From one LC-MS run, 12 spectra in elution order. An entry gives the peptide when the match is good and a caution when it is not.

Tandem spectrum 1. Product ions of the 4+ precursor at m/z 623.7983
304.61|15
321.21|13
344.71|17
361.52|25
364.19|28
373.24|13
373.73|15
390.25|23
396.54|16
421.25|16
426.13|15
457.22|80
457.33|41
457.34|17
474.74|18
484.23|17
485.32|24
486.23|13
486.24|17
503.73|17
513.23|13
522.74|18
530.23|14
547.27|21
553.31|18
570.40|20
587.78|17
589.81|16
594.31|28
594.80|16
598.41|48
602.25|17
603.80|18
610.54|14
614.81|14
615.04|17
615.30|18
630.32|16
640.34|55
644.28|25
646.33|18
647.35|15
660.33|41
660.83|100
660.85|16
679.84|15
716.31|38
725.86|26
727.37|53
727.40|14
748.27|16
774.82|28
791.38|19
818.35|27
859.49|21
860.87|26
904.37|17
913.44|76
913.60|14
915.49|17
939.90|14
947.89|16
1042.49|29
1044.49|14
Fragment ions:
m/z 390.25: y3 +SKR
m/z 553.31: y4 +Y
m/z 640.34: y5 +S
m/z 727.37: y6 +S
m/z 364.19: y6^2
m/z 913.44: y8 +GE
m/z 457.22: y8^2
m/z 1042.49: y9 +E
m/z 644.28: y11^2 +NM
m/z 716.31: y13^2 +GS
m/z 860.87: y16^2 +SSD
m/z 904.37: y17^2 +S
m/z 947.89: y18^2 +S
m/z 485.32: b4
m/z 598.41: b5 +I
m/z 859.49: b8 +SSS
m/z 660.33: b13^2
m/z 725.86: b14^2 +M
m/z 484.23: b14^3
m/z 513.23: y9-NH3^2
m/z 421.25: b8-H2O^2
m/z 594.31: b12-H2O^2
m/z 594.80: b12-NH3^2
m/z 457.33: a4
Match: RSKIISSSSDGSNMEGESSYSKR - confident

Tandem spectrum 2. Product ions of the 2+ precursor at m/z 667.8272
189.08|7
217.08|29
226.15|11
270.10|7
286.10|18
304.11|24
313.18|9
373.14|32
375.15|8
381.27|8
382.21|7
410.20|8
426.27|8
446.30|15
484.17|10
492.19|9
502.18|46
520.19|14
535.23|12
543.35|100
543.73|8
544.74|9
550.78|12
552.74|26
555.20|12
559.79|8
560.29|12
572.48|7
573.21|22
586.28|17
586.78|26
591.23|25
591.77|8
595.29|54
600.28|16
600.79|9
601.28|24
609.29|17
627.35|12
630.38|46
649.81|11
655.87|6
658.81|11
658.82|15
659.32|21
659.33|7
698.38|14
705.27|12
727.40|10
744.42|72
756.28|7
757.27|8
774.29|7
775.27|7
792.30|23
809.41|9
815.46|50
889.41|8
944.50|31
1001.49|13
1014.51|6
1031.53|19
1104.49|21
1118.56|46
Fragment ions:
m/z 446.30: y4
m/z 543.35: y5 +P
m/z 630.38: y6 +S
m/z 744.42: y7 +N
m/z 815.46: y8 +A
m/z 944.50: y9 +E
m/z 1031.53: y10 +S
m/z 1118.56: y11 +S
m/z 559.79: y11^2
m/z 217.08: b2 +SE
m/z 304.11: b3 +S
m/z 520.19: b5 +SE
m/z 591.23: b6 +A
m/z 705.27: b7 +N
m/z 792.30: b8 +S
m/z 1104.49: b11 +PKS
m/z 552.74: b11^2
m/z 609.29: b12^2 +I
m/z 727.40: y7-NH3
m/z 1014.51: y10-NH3
m/z 550.78: y11-H2O^2
m/z 286.10: b3-H2O
m/z 373.14: b4-H2O
m/z 502.18: b5-H2O
m/z 573.21: b6-H2O
m/z 774.29: b8-H2O
m/z 775.27: b8-NH3
m/z 543.73: b11-H2O^2
m/z 600.28: b12-H2O^2
m/z 189.08: a2
m/z 492.19: a5
m/z 658.82: prec-H2O^2
m/z 659.32: prec-NH3^2
m/z 313.18: internal SPK
m/z 375.15: internal SSEA
Match: SESSEANSPKSIV - confident

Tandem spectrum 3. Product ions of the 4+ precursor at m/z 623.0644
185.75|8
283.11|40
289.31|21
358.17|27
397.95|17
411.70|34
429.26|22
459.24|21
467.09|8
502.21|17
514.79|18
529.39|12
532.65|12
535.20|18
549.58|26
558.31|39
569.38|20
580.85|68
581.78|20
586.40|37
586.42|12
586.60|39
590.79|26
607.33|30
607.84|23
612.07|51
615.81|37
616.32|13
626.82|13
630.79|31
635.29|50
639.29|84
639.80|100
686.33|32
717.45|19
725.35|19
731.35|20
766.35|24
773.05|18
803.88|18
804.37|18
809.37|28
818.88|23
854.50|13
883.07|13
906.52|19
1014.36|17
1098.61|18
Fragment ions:
m/z 529.39: y4
m/z 586.40: y5 +G
m/z 717.45: y6 +M
m/z 854.50: y7 +H
m/z 514.79: y9^2 +SS
m/z 558.31: y10^2 +S
m/z 581.78: b10^2
m/z 639.29: b11^2 +D
m/z 731.35: b13^2 +PS
m/z 635.29: b17^3
m/z 569.38: y5-NH3
m/z 630.79: b11-NH3^2
m/z 766.35: b14-NH3^2
m/z 809.37: b15-H2O^2
m/z 639.80: b11^2+i
Match: ARERFSQSAEDPSSSHMGIKIR - fairly confident

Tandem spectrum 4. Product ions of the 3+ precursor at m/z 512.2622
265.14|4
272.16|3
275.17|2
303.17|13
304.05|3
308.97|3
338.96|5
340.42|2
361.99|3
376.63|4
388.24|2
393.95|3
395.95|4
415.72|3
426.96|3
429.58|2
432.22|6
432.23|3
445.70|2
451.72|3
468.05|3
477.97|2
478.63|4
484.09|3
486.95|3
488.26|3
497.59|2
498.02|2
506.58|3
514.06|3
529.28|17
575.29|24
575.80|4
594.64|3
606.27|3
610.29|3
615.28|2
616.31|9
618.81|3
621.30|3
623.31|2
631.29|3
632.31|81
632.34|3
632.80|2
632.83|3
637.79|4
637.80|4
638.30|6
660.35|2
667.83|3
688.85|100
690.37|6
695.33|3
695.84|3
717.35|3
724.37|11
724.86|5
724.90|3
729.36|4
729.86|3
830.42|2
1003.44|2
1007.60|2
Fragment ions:
m/z 303.17: y2 +QR
m/z 432.22: y3 +E
m/z 529.28: y4 +P
m/z 265.14: y4^2
m/z 616.31: y5 +S
m/z 717.35: y6 +T
m/z 575.29: y9^2 +FRE
m/z 632.31: y10^2 +N
m/z 688.85: y11^2 +L
m/z 724.37: y12^2 +A
m/z 272.16: b3 +SAL
m/z 623.31: y10-H2O^2
m/z 451.72: b8-NH3^2
m/z 506.58: prec-NH3^3
Match: SALNFRETSPEQR - confident

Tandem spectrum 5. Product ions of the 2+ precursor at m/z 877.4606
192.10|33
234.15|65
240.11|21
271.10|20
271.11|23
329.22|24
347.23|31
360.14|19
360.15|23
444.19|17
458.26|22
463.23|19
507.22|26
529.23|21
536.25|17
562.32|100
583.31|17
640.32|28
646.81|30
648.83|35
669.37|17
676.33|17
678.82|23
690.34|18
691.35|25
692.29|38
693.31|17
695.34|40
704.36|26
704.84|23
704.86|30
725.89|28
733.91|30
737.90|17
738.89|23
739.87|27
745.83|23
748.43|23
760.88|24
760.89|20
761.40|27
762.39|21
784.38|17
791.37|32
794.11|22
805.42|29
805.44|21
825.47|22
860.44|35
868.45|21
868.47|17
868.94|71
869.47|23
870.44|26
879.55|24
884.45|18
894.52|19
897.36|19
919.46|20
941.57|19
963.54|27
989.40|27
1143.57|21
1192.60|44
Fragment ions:
m/z 234.15: y2 +KS
m/z 347.23: y3 +I
m/z 562.32: y5 +SQ
m/z 748.43: y7 +SV
m/z 963.54: y9 +KS
m/z 805.44: y16^2
m/z 360.15: b5
m/z 507.22: b6 +F
m/z 692.29: b8 +GQ
m/z 791.37: b9 +V
m/z 919.46: b10 +K
m/z 1192.60: b13 +SSV
m/z 640.32: b14^2 +S
m/z 704.36: b15^2 +Q
m/z 760.89: b16^2 +I
m/z 329.22: y3-H2O
m/z 458.26: y4-NH3
m/z 271.11: b4-H2O
m/z 695.34: b15-H2O^2
m/z 868.45: prec-H2O^2
m/z 868.94: prec-NH3^2
m/z 704.86: b15^2+i
Match: SGGSAFGQVKSSVSQIKS - confident

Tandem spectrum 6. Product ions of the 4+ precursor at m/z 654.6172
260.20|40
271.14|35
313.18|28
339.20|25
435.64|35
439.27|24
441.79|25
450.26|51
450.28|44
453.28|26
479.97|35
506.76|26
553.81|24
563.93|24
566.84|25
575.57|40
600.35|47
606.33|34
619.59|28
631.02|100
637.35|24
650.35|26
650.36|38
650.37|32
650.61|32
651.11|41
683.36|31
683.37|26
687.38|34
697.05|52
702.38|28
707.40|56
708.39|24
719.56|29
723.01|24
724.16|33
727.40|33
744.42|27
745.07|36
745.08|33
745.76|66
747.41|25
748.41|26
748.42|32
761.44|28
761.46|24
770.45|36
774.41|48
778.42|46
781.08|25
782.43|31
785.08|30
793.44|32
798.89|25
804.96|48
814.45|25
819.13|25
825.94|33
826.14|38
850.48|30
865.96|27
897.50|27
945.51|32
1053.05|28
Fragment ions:
m/z 260.20: y2 +LK
m/z 683.37: y12^2
m/z 747.41: y13^2 +K
m/z 782.43: y21^3
m/z 271.14: b3 +AAQ
m/z 727.40: b7
m/z 761.44: b15^2
m/z 650.36: prec-NH3^4
m/z 650.61: prec-NH3^4+i
Match: AAQLKSQPGQLKTIGQMKSQTMLK - fairly confident

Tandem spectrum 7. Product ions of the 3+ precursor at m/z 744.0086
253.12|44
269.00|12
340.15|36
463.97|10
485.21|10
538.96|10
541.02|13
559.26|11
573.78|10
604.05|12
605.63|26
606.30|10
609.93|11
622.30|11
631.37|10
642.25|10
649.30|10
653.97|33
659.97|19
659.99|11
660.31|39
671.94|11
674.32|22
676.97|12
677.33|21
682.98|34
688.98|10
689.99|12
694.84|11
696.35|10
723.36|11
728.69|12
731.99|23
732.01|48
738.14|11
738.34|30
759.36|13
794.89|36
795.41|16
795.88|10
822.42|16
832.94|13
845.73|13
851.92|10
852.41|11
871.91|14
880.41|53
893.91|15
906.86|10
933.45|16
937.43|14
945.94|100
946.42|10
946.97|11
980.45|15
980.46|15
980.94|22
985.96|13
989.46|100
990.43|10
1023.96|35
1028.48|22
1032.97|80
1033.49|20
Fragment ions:
m/z 253.12: y2 +SF
m/z 340.15: y3 +S
m/z 642.25: y7
m/z 1028.48: y21^2
m/z 759.36: b15^2
m/z 794.89: b16^2 +A
m/z 851.92: b18^2 +GG
m/z 880.41: b19^2 +G
m/z 945.94: b20^2 +M
m/z 989.46: b21^2 +S
m/z 1032.97: b22^2 +S
m/z 871.91: b19-NH3^2
m/z 937.43: b20-NH3^2
m/z 980.45: b21-H2O^2
m/z 980.94: b21-NH3^2
m/z 1023.96: b22-H2O^2
m/z 738.34: prec-NH3^3
Match: SSSGGHFGLKMRGSQAGGGMSSF - fairly confident

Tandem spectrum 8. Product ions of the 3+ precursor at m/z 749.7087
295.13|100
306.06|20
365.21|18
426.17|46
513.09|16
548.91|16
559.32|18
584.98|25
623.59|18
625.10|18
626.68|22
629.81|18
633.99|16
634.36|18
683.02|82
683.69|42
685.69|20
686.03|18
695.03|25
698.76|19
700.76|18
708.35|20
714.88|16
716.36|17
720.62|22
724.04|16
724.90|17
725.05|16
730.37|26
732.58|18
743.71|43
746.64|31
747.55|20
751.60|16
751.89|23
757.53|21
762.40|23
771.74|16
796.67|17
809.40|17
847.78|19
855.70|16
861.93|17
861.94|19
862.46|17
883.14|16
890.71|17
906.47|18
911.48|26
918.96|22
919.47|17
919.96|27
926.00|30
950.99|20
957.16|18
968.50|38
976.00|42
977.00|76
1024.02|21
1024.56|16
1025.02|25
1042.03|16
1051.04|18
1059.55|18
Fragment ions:
m/z 295.13: y2 +FE
m/z 426.17: y3 +M
m/z 861.94: y14^2
m/z 918.96: y15^2 +N
m/z 1024.02: y17^2 +PL
m/z 1059.55: y18^2 +A
m/z 911.48: b16^2
m/z 977.00: b17^2 +M
m/z 1051.04: y18-NH3^2
m/z 968.50: b17-NH3^2
m/z 1042.03: b18-NH3^2
m/z 743.71: prec-H2O^3
Match: EAPLNPKANREKMTQIMFE - fairly confident

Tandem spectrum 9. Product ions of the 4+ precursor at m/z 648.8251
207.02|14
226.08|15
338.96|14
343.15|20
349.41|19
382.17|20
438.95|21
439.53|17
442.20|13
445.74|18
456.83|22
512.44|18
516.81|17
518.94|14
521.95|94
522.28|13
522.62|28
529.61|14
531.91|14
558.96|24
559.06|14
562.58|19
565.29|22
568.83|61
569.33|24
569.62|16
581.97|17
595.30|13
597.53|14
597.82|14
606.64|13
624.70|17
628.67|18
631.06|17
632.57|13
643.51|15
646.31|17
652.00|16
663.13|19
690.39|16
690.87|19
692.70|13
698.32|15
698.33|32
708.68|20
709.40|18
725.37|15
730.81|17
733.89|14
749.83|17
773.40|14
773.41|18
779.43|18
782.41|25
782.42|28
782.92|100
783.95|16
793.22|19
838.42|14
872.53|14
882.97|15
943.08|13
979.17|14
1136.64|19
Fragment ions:
m/z 1136.64: y10
m/z 568.83: y10^2
m/z 690.39: y12^2 +NE
m/z 733.89: y13^2 +S
m/z 782.42: y14^2 +P
m/z 521.95: y14^3
m/z 698.33: b6
m/z 725.37: y13-NH3^2
m/z 773.41: y14-H2O^2
m/z 838.42: y15-NH3^2
m/z 226.08: b2-NH3
Match: NQPMQVMAEPSNEPAPALFHKKQ - tentative

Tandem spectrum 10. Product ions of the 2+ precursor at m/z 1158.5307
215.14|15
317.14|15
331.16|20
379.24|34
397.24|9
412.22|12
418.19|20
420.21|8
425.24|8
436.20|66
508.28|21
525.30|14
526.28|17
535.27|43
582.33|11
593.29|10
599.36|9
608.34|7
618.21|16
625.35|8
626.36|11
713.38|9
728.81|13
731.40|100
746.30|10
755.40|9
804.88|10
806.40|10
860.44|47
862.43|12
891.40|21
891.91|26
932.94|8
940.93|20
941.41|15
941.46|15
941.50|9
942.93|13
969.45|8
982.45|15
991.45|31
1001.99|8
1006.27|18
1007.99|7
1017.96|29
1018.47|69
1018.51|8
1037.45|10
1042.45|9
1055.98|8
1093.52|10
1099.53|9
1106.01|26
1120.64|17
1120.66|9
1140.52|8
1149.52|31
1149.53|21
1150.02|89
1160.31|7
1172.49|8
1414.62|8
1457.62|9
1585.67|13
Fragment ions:
m/z 436.20: y5
m/z 535.27: y6 +V
m/z 731.40: y8 +PV
m/z 860.44: y9 +E
m/z 618.21: b5
m/z 746.30: b6 +K
m/z 1042.45: b9 +PAQ
m/z 728.81: b13^2
m/z 1585.67: b14 +E
m/z 891.40: b16^2 +PV
m/z 940.93: b17^2 +V
m/z 991.45: b18^2 +T
m/z 1106.01: b21^2 +AGT
m/z 317.14: y4-H2O
m/z 418.19: y5-H2O
m/z 713.38: y8-H2O
m/z 941.50: y10-H2O
m/z 982.45: b18-H2O^2
m/z 1017.96: b19-H2O^2
m/z 1018.47: b19-NH3^2
m/z 1149.52: prec-H2O^2
m/z 1150.02: prec-NH3^2
m/z 331.16: internal TAGT
m/z 397.24: internal PVVT
m/z 425.24: internal VEPV
m/z 525.30: internal PVVTAG
Match: (ac)-MEGEEKPAQEADVEPVVTAGTS - fairly confident

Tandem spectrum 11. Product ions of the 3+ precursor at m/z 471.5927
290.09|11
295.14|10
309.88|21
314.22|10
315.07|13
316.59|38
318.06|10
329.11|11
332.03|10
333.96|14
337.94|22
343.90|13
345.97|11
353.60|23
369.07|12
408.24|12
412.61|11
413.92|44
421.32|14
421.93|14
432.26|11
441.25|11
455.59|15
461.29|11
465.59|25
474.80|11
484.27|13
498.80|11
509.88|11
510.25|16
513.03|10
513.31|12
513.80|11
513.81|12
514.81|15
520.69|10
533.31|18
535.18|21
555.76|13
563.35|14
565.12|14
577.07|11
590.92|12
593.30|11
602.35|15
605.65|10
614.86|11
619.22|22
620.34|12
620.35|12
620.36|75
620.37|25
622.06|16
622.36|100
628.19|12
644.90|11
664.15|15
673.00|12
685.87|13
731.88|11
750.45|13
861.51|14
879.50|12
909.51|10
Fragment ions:
m/z 622.36: y6
m/z 750.45: y7 +K
m/z 513.31: y9^2 +FK
m/z 620.36: y11^2 +DV
m/z 861.51: y8-NH3
m/z 465.59: prec-H2O^3
m/z 461.29: internal FKKG
m/z 513.81: y9^2+i
Match: (ac)-MDVFKKGFSIAK - fairly confident

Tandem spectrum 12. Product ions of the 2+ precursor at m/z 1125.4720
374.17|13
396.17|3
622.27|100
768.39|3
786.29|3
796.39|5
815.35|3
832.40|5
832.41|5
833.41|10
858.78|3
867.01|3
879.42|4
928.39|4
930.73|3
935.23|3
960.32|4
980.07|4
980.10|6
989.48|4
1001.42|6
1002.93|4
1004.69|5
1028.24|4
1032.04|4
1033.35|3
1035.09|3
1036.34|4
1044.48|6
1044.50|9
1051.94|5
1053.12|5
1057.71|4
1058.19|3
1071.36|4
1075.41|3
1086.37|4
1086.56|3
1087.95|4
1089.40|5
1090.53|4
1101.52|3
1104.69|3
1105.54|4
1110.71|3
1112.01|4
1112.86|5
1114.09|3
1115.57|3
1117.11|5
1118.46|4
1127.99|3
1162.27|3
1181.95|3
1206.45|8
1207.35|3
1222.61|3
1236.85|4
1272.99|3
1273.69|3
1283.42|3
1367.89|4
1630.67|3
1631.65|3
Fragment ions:
m/z 396.17: y3 +FTE
m/z 622.27: y5 +PE
m/z 832.41: y7 +PL
m/z 1044.50: y9 +PD
m/z 1075.41: b9
m/z 1206.45: b10 +M
m/z 1001.42: b17^2
m/z 1051.94: b18^2 +T
m/z 374.17: internal PEF
Match: DIMGHYDENMPDPLPEFTE - fairly confident

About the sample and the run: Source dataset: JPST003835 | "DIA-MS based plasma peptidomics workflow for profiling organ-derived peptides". organism=Mus musculus. These are peptides measured without any protease digest. The data come from timsTOF HT.